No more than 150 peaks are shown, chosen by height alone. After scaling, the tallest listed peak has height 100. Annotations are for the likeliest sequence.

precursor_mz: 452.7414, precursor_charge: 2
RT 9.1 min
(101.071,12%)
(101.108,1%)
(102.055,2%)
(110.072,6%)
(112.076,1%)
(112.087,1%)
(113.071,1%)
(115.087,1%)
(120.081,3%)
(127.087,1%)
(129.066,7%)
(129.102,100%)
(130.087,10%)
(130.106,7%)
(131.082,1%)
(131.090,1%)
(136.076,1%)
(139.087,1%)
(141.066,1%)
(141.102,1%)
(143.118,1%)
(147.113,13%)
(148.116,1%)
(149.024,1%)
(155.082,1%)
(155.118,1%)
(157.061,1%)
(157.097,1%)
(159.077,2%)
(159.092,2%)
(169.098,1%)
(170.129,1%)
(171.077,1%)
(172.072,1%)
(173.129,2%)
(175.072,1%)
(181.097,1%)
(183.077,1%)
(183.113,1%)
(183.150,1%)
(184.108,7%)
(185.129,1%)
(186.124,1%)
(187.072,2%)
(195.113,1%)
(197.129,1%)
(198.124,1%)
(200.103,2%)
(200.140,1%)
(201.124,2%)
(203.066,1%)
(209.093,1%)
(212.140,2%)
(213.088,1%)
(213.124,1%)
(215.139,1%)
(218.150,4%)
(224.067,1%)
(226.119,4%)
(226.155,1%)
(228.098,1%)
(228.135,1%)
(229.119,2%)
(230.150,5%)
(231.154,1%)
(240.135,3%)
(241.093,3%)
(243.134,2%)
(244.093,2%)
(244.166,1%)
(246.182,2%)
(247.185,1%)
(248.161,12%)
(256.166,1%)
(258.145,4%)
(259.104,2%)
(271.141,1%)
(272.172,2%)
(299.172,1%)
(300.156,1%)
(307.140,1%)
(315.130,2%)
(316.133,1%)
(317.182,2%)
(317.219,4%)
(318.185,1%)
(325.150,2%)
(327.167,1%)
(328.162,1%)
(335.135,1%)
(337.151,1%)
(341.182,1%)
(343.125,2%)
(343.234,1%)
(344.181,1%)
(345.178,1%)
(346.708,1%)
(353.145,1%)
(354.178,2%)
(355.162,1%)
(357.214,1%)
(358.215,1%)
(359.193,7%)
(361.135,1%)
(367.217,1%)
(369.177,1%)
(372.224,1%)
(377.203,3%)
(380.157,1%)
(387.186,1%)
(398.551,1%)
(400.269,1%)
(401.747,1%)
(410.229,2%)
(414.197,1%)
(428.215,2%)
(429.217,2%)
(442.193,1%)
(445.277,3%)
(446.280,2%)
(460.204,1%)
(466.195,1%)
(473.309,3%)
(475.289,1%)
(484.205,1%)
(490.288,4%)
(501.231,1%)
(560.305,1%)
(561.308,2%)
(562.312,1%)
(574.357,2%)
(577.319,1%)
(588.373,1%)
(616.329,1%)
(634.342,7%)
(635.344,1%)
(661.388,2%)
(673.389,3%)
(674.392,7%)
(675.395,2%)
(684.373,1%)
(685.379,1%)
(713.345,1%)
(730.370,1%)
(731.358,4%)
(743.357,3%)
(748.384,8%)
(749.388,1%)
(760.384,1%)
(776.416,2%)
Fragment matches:
* 147.113 = y1
* 248.161 = y2
* 377.203 = y3
* 490.288 = y4
* 577.319 = y5
* 634.342 = y6
* 748.384 = y7
* 157.097 = b1
* 271.141 = b2
* 328.162 = b3
* 130.087 = y1-NH3
* 230.150 = y2-H2O
* 359.193 = y3-H2O
* 616.329 = y6-H2O
* 730.370 = y7-H2O
* 731.358 = y7-NH3
* 129.102 = a1
* 172.072 = int. NG
* 173.129 = int. SL-CO
* 183.113 = int. SL-H2O
* 201.124 = int. SL
* 215.139 = int. LE-CO
* 240.135 = int. GSL-H2O
* 241.093 = int. NGS-H2O
* 243.134 = int. LE
* 258.145 = int. GSL
* 259.104 = int. NGS
* 344.181 = int. LET
* 387.186 = int. GSLE
* 101.108 = immonium K
* 102.055 = immonium E
* 130.106 = a1 13C
* 131.090 = y1-NH3 13C
* 148.116 = y1 13C
* 231.154 = y2-H2O 13C
* 635.344 = y6 13C
* 749.388 = y7 13C
Assignment: [Carbamidomethyl]-VNGSLETK
Probability: 90%
PTMs: carbamidomethylation on the N-terminus
Molecular formula: C37H65N11O15
Monoisotopic mass: 903.4662 Da
Cleavages seen: 7 of 7
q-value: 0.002
Observed mass: 903.468 Da
Order taken from the database: none

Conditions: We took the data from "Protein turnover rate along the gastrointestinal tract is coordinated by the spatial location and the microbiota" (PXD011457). Organism(s): Mus musculus. The peptides result from digestion with trypsin. The spectra were recorded with HCD fragmentation.